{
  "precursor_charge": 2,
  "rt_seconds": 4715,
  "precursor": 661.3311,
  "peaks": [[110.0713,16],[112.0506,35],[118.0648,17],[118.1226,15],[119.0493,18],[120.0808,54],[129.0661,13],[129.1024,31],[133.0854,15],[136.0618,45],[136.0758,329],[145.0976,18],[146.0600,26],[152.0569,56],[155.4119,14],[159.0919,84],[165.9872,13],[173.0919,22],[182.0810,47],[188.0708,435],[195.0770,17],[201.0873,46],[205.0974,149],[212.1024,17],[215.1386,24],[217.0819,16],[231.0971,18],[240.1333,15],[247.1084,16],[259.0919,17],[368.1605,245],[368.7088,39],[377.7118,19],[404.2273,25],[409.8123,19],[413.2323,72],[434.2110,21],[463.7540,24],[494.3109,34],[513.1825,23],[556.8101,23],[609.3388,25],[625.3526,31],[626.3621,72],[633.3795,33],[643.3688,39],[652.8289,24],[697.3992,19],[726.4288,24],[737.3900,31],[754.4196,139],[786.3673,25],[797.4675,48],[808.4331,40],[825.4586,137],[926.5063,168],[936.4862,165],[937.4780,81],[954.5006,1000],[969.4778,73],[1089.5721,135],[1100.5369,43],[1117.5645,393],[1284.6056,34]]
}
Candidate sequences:
1) QERLVQAEYW: secure
Calculated mass: 1320.6463 Da; Backbone bonds with an ion: 5 of 9; Neutral mass: 1320.648 Da
Fragment assignments: immonium Y at 136.08, immonium W at 159.09, internal AE-CO at 173.09, internal AE at 201.09, y1+ at 205.10, y2+ at 368.16, b6-H2O++ at 368.71, b6++ at 377.71, b7-H2O++ at 404.23, b7++ at 413.23, b5-NH3+ at 609.34, b5+ at 626.36, a6+ at 726.43, b6-NH3+ at 737.39, b6+ at 754.42, a7+ at 797.47, b7-NH3+ at 808.43, b7+ at 825.46, a8+ at 926.51, b8-H2O+ at 936.49, b8-NH3+ at 937.48, b8+ at 954.50, a9+ at 1089.57, b9-NH3+ at 1100.54, b9+ at 1117.56

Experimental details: The specimen is from Homo sapiens. Sample conditions: material: primary tumor tissue (sigmoid colon); clinical group: colon adenocarcinoma; extract: HLA class I peptides (W6/32 immunoprecipitation). Prep note: protease digestion skipped. The instrument was Orbitrap Ascend.